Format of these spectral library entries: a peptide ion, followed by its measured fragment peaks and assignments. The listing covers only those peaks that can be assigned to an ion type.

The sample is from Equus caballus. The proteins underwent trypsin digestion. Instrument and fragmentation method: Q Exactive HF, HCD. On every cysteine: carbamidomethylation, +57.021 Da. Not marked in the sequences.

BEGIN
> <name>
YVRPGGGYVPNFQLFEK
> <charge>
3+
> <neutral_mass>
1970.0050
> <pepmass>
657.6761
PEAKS
212.10;19% (internal PGG)
245.13;9% (b2-H2O)
423.22;13% (y3)
487.23;12% (internal PNFQ)
503.26;10% (y8-NH3^2+)
511.77;36% (y8^2+)
536.31;13% (y4)
664.36;9% (y5)
687.36;28% (b7)
811.43;23% (y6)
822.43;39% (a8)
850.42;100% (b8)
921.49;56% (a9)
925.48;22% (y7)
949.49;43% (b9)
1022.53;77% (y8)
END
Certainty: secure, 99%

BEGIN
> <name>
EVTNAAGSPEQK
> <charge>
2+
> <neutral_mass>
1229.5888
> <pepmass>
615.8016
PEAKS
129.10;8% (y1-H2O)
147.11;8% (y1)
201.12;81% (a2)
211.11;14% (b2-H2O)
216.10;31% (internal TN)
229.12;29% (b2)
258.14;15% (y2-NH3)
275.17;13% (y2)
287.13;19% (internal TNA)
312.16;21% (b3-H2O)
313.15;17% (internal AGSP)
355.16;12% (internal PEQ)
426.20;10% (b4-H2O)
427.18;5% (b4-NH3)
497.23;24% (b5-H2O)
501.27;69% (y4)
515.25;12% (b5)
588.30;19% (y5)
627.31;9% (y6-H2O)
645.32;87% (y6)
716.36;100% (y7)
787.39;44% (y8)
901.44;26% (y9)
1002.49;38% (y10)
END
Certainty: secure, 99%

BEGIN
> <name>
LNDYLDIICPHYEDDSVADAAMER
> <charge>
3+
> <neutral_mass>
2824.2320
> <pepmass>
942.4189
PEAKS
200.14;11% (a2)
211.11;15% (b2-NH3)
228.13;50% (b2)
326.13;12% (b3-NH3)
342.20;23% (internal LDI)
343.16;100% (b3)
392.18;19% (internal DYL)
478.23;29% (a4)
489.20;16% (b4-NH3)
506.23;27% (b4)
577.28;49% (y5)
692.30;11% (y6)
734.34;14% (b6)
763.34;20% (y7)
804.84;24% (y14^2+)
805.34;46% (y14^2+ isotope)
805.84;50% (y14^2+ 2nd isotope)
853.36;29% (y15^2+)
933.38;10% (y16^2+)
949.44;19% (y9)
950.44;19% (y9 isotope)
1064.47;14% (y10)
1308.54;21% (y12)
1309.54;26% (y12 isotope)
1471.61;17% (y13)
1705.74;17% (y15)
END
Certainty: secure, 99%

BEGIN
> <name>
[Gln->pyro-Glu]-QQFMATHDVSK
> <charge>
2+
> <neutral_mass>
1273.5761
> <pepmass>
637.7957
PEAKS
147.11;37% (y1)
212.10;15% (a2)
234.15;28% (y2)
240.10;49% (b2)
333.21;12% (y3)
359.17;27% (a3)
387.17;100% (b3)
425.18;18% (internal ATHD)
448.24;25% (y4)
453.21;25% (internal THDV)
518.24;14% (y9^2+)
556.23;10% (b10-NH3^2+)
585.30;27% (y5)
589.25;11% (b5)
628.78;15% (precursor-H2O^2+)
686.34;44% (y6)
739.37;18% (y7-H2O)
757.38;71% (y7)
888.43;41% (y8)
942.38;12% (b8)
1035.50;24% (y9)
END
Certainty: secure, 99%

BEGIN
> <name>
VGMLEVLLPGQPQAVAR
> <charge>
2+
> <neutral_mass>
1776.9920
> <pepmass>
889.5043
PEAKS
175.12;3% (y1)
243.14;2% (internal LE)
288.14;5% (b3)
342.20;4% (internal LEV)
401.22;3% (b4)
455.28;2% (internal LEVL)
462.25;2% (y9^2+)
502.26;3% (a5)
530.26;10% (b5)
601.34;2% (a6)
629.33;7% (b6)
641.37;6% (y6)
742.42;9% (b7)
826.45;3% (y8)
855.50;2% (b8)
923.51;100% (y9)
1019.56;2% (y10-NH3)
1036.59;26% (y10)
1149.67;25% (y11)
1248.75;10% (y12)
1377.78;5% (y13)
END
Certainty: secure, 99%